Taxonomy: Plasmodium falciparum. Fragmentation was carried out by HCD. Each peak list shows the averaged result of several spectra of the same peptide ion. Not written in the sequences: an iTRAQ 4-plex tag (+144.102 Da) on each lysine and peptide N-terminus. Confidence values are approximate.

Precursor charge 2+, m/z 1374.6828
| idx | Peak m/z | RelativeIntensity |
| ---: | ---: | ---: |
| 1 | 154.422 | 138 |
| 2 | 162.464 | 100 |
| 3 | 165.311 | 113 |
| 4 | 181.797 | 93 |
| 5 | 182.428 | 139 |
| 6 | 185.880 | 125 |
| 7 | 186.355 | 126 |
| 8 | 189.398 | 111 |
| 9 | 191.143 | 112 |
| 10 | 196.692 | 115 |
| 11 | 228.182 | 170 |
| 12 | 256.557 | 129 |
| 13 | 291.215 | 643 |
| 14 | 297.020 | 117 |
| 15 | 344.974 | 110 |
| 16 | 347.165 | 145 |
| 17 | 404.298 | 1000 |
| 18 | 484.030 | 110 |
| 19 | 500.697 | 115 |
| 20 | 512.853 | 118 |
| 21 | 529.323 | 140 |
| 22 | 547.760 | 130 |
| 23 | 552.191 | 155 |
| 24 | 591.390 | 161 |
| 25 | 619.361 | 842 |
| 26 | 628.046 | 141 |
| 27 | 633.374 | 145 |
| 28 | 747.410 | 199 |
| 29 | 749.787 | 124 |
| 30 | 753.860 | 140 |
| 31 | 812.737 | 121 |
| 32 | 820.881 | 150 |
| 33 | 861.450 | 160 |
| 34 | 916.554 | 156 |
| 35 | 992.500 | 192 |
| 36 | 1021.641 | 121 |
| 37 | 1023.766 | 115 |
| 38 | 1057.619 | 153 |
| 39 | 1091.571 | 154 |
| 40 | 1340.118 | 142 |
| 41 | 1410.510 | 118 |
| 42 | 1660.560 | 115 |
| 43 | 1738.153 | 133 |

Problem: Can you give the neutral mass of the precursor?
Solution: 2747.351 Da = 2 × (m/z − 1.00728).

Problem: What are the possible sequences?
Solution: SDKPNINEQNNDVMNNNDLK
Reliability: firm

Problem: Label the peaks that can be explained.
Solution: {"291.215": "y1+", "347.165": "b2+", "404.298": "y2+", "591.390": "a3+", "619.361": "b3+", "633.374": "y4+", "747.410": "y5+", "820.881": "b12-NH3++", "861.450": "y6+", "992.500": "y7+", "1057.619": "b7+", "1091.571": "y8+"}

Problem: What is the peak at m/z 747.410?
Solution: m/z 747.410 is identified as y5+, representing the last 5 residues (NNDLK), charge 1+.